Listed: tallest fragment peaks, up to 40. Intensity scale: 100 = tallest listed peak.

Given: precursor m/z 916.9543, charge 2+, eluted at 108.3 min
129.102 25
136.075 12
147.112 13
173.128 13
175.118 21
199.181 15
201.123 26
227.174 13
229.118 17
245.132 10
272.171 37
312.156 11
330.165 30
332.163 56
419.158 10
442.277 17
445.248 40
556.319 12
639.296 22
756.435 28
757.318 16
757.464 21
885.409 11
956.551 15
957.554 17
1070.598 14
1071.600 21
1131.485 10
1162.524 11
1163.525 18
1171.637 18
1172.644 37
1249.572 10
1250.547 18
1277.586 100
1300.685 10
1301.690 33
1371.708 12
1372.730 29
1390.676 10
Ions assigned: {"y1 +R": 175.12, "y4 +GPL": 442.28, "y5 +N": 556.32, "y7 +SL": 756.44, "y9 +SI": 956.55, "y10 +N": 1070.60, "y11 +T": 1171.64, "y12 +E": 1300.69, "b2 +LD": 229.12, "b3 +T": 330.17, "b11": 1163.53, "b3-H2O": 312.16, "a2": 201.12, "internal DTMA": 419.16, "y9 isotope": 957.55, "y10 isotope": 1071.60, "y11 isotope": 1172.64, "y12 isotope": 1301.69}
Likeliest peptide: LDTMAETNSISLNGPLR with an M+1 precursor, tentative, 55% / none of these, tentative, 45%
Measured neutral mass: 1831.894 Da (M+1 peak)

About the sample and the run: Species listed for the study: Homo sapiens and Mus musculus. Protease for the digest: trypsin. These spectra were measured on Q Exactive.